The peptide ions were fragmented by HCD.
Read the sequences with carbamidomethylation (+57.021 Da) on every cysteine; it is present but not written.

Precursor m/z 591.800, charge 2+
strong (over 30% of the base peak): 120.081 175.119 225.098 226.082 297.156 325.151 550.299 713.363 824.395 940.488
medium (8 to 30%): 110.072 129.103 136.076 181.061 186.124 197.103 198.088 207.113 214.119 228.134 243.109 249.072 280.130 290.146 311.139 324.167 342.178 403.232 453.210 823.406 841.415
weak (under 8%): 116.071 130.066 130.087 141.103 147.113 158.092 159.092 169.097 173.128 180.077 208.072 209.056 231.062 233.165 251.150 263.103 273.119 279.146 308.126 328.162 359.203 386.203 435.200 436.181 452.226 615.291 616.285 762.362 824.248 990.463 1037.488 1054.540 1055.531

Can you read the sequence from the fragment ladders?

The precursor at m/z 591.800 with charge 2+ has a neutral mass of 1181.585 Da.

Starting from water plus a proton (19.018), the y series reads from the C-terminus:
y1 175.119: +156.101 = R
y2 290.146: +115.027 = D
y3 403.232: +113.086 = L/I
y4 550.299: +147.067 = F
y5 713.363: +163.064 = Y
y6 841.415: +128.052 = Q
y7 940.488: +99.073 = V
y8 1054.540: +114.052 = N
Remainder from the last y ion to MH+: 128.05 = Q

Beginning at a proton (1.007), read the b ions from the N-terminus:
b2 243.109: +242.102 = tentatively N + Q, order unknown
b3 342.178: +99.069 = V

The matched peptide is QNVQYFLDR, calculated mass 1181.583 Da. Caveat: nothing in these steps tells L from I.

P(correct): 0.99
Ion assignments:
120.081: immonium F
136.076: immonium Y
158.092: y1-NH3
175.119: y1
186.124: internal-NV-CO
214.119: internal-NV
225.098: b2-H2O
226.082: b2-NH3
228.134: internal-VQ
243.109: b2
273.119: y2-NH3
290.146: y2
311.139: internal-YF
324.167: b3-H2O
325.151: b3-NH3
342.178: b3
386.203: y3-NH3
403.232: y3
452.226: b4-H2O
453.210: b4-NH3
550.299: y4
615.291: b5-H2O
713.363: y5
762.362: b6-H2O
823.406: y6-H2O
824.395: y6-NH3
841.415: y6
940.488: y7
990.463: b8-H2O
1054.540: y8